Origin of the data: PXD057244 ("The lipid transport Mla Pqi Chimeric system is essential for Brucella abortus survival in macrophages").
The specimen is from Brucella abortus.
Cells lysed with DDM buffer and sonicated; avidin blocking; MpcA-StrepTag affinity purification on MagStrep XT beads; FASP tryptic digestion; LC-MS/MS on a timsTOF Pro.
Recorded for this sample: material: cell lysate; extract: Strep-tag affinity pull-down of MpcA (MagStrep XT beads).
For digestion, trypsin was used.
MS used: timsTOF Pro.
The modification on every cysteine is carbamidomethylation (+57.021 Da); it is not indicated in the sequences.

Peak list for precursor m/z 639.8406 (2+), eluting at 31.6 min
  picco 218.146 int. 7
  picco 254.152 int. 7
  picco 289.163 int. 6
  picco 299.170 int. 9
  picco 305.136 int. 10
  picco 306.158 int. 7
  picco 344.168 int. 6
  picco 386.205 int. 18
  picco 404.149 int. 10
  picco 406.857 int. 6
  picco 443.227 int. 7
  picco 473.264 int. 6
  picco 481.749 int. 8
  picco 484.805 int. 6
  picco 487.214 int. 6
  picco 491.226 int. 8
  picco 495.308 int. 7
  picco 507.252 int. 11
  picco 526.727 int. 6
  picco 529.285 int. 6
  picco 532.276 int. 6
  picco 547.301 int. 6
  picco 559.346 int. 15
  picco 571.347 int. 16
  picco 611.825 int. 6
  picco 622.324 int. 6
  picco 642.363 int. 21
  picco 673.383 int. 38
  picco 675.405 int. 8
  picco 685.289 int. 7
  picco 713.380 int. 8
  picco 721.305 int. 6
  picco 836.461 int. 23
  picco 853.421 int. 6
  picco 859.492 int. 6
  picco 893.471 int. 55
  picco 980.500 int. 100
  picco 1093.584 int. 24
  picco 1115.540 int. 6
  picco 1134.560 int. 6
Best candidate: GQLSGYNIDLAK, probability 99%
Molecular formula: C56H91N15O19
Error: +4.0 ppm
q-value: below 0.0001
From protein: Amino acid ABC transporter, periplasmic amino acid-binding protein (BruAb1_0321, Q57F63)
Precursor neutral mass: 1277.667 Da
Order not fixed by the main ion series: G1-Q2, I8-L10, A11-K12
Peak assignments:
| m/z | ion |
|---|---|
| 980.500 | y9+ |
| 893.471 | y8+ |
| 673.383 | y6+ |
| 1093.584 | y10+ |
| 836.461 | y7+ |
| 386.205 | b4+ |
| 559.346 | y5+ |
| 299.170 | b3+ |
| 481.749 | y9-H2O++ |
| 443.227 | b5+ |
| 218.146 | y2+ |
| 547.301 | y10++ |
| 1115.540 | b11-NH3+ |